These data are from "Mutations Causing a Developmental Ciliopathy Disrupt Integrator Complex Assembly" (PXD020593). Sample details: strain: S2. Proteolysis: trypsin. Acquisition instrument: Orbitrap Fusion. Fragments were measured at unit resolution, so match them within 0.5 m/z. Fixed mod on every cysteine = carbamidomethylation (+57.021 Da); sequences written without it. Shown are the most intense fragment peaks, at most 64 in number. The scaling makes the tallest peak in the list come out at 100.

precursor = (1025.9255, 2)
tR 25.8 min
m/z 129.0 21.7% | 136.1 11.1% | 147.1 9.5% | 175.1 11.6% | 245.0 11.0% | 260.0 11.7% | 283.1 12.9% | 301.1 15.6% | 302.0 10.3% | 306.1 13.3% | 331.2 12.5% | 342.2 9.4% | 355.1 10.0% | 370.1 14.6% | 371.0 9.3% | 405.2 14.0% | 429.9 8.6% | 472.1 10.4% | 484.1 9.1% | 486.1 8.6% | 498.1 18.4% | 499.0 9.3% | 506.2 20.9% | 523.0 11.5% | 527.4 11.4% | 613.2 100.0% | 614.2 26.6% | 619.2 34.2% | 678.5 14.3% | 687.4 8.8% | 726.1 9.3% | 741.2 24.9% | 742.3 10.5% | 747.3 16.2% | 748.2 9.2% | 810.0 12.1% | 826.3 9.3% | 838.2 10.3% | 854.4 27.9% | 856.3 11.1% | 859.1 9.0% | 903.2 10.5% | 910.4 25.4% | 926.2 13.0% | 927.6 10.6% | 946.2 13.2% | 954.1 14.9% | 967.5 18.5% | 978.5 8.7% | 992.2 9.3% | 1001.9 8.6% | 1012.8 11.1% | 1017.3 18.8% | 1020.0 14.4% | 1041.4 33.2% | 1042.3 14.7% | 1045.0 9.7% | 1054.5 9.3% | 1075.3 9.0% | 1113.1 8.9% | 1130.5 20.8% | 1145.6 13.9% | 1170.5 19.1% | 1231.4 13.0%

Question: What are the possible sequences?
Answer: SGDETM(ox)DEEMYQLTVMR, probability 99%

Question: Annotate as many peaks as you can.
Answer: 175.1 (y1); 306.1 (y2); 405.2 (y3); 506.2 (y4); 747.3 (y6); 910.4 (y7); 1041.4 (y8); 1170.5 (y9); 260.0 (b3); 472.1 (b5-H2O); 992.2 (b9-H2O); 619.2 (b6-H2O or y5); 136.1 (imm(Y)); 748.2 (y6 iso1); 1042.3 (y8 iso1)

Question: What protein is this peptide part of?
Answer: Eukaryotic translation initiation factor 3 subunit H (eIF3h, Q9U9Q4, Drosophila melanogaster), residues 70 to 86.

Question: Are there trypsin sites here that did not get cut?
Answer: Zero missed sites.